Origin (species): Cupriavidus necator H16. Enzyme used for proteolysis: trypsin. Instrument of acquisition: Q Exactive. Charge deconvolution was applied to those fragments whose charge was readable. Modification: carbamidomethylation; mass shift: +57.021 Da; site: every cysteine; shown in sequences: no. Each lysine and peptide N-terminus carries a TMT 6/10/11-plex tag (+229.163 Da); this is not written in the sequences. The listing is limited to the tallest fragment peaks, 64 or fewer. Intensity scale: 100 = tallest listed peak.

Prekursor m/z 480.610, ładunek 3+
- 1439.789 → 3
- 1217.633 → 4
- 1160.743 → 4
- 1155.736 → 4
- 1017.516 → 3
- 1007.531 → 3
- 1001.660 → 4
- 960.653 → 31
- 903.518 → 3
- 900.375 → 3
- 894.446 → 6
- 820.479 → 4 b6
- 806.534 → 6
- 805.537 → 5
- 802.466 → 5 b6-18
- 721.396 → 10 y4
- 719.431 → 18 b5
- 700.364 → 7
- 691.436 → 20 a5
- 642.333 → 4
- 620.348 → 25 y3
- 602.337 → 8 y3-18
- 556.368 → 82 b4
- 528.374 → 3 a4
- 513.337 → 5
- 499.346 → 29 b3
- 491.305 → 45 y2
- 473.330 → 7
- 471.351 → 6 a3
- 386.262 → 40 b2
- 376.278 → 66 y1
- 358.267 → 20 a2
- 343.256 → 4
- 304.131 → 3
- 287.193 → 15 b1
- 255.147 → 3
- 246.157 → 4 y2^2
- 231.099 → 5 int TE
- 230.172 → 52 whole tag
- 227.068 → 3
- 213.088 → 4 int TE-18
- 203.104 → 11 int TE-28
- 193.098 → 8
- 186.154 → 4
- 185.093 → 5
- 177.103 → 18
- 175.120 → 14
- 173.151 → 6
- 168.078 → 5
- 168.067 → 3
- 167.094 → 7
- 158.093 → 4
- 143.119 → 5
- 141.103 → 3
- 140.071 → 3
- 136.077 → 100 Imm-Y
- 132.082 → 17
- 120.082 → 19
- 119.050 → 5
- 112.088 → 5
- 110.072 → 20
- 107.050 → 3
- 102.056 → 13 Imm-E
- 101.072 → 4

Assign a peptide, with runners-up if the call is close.
GVLGYTEDK (confidence 99%)